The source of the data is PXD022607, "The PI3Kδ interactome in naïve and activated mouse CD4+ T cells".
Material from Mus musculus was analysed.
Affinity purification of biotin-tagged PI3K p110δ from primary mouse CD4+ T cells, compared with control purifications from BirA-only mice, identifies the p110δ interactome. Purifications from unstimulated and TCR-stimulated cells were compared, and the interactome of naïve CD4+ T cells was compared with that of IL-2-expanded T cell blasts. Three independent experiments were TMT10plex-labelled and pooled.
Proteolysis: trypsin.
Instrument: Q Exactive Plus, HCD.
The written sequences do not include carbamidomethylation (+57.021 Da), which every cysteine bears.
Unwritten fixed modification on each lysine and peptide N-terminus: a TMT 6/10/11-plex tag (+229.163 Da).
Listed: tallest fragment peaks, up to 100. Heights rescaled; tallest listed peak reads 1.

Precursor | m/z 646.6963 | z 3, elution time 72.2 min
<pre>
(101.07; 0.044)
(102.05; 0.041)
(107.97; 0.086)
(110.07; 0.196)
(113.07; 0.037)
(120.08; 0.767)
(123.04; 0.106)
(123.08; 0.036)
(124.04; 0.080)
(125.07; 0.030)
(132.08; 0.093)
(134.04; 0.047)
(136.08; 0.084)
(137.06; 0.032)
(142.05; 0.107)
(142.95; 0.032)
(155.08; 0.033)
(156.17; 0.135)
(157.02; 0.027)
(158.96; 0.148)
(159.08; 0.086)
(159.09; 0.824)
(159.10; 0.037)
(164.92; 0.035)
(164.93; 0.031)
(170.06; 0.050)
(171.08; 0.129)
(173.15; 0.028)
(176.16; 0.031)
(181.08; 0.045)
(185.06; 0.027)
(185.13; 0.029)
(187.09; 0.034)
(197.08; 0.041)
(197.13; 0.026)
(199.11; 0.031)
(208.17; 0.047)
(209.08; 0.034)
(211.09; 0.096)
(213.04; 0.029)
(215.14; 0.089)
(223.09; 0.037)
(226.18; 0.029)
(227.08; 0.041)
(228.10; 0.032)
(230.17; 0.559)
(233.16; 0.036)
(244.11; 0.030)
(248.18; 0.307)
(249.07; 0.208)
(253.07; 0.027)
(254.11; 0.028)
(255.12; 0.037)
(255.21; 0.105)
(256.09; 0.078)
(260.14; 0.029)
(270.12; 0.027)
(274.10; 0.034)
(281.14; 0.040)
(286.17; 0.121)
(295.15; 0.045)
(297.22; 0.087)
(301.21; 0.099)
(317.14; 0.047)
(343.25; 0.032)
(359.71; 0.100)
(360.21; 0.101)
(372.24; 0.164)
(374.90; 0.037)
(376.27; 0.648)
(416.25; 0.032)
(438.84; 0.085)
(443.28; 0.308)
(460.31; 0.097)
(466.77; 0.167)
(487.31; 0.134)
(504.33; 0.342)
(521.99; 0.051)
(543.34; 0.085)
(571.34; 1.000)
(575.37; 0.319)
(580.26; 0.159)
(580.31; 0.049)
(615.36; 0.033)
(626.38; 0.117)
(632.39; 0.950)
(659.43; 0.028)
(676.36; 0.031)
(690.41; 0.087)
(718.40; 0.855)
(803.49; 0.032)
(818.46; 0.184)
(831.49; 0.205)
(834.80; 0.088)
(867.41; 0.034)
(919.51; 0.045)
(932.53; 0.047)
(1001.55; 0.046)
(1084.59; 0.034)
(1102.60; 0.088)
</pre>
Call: AAAQFLTSTWGAQK
Certainty: 99%
Modified residues: only the fixed ones
Calculated monoisotopic mass: 1937.0776 Da
Error: -5.4 ppm
Share of listed intensity explained: 62%
Cleavages seen: 13 of 13
Taxon: Mus musculus
Measured neutral mass: 1937.067 Da
Matched peaks: 101.07 [imm Q], 120.08 [imm F], 159.09 [imm W], 197.13 [internal LT-H2O], 215.14 [internal LT], 230.17 [intact tag], 244.11 [internal WG], 301.21 [b1], 372.24 [b2], 376.27 [y1], 443.28 [b3], 487.31 [y2-NH3], 504.33 [y2], 543.34 [a4], 571.34 [b4], 575.37 [y3], 615.36 [y4-NH3], 632.39 [y4], 690.41 [a5], 718.40 [b5], 803.49 [a6], 818.46 [y5], 831.49 [b6], 919.51 [y6], 932.53 [b7], 1001.55 [b8-H2O], 1102.60 [b9-H2O]